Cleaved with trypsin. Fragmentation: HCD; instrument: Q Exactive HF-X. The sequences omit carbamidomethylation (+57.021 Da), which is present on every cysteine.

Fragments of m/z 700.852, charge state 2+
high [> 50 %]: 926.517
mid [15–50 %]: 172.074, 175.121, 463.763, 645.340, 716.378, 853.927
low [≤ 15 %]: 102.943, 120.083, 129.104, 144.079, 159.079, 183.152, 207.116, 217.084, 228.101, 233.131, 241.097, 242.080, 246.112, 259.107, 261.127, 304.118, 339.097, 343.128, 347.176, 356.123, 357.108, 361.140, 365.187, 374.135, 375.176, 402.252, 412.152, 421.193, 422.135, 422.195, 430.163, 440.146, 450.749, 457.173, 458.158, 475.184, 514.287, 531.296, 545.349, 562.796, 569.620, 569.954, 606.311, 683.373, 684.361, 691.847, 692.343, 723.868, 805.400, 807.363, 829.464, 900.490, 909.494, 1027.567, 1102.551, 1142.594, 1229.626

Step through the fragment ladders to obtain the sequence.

The uncharged mass of the precursor at m/z 700.852 (2+) is 1399.689 Da.

Stepping through the y ions from the C-terminus, beginning from water plus a proton (19.018):
y1 175.121: +156.103 = R
y3 402.252: +227.131 = perhaps A + R, or L/I + N, or Q + V (order unknown)
y4 531.296: +129.044 = E
y5 645.340: +114.044 = N
y6 716.378: +71.038 = A
y7 829.464: +113.086 = L/I
y8 926.517: +97.053 = P
y9 1027.567: +101.050 = T
y10 1142.594: +115.027 = D
y11 1229.626: +87.032 = S
Step from the final y ion to the whole peptide (MH+): 171.07 = perhaps G + N (order unknown)

b ions read from the N-terminal end; the starting point is a proton (1.007):
b2 172.074: +171.067 = perhaps G + N (order unknown)
b3 259.107: +87.033 = S
b4 374.135: +115.028 = D
b5 475.184: +101.049 = T

Result: <171.067>SDTPLANE<227.131>R, incomplete where a mass is shown. Any L could be I.

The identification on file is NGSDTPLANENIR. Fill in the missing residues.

The gap of 171.067 is NG, calculated 171.064.
The gap of 227.131 is NI, calculated 227.127.
Whole peptide: calculated 1399.669 Da, measured 1399.689.

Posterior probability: 99%
Ion assignments: 926.517 -> y8; 716.378 -> y6; 463.763 -> y8++; 172.074 -> b2; 175.121 -> y1; 645.340 -> y5; 1027.567 -> y9; 1142.594 -> y10; 475.184 -> b5; 374.135 -> b4; 829.464 -> y7; 457.173 -> b5-H2O; 458.158 -> b5-NH3; 259.107 -> b3; 356.123 -> b4-H2O; 242.080 -> b3-NH3; 217.084 -> int DT; 531.296 -> y4; 402.252 -> y3; 357.108 -> b4-NH3; 144.079 -> a2; 514.287 -> y9++; 304.118 -> int SDT; 361.140 -> int GSDT; 241.097 -> b3-H2O; 1229.626 -> y11; 692.343 -> parent-NH3++; 606.311 -> y11-H2O++; 909.494 -> y8-NH3; 691.847 -> parent-H2O++; 562.796 -> y10-H2O++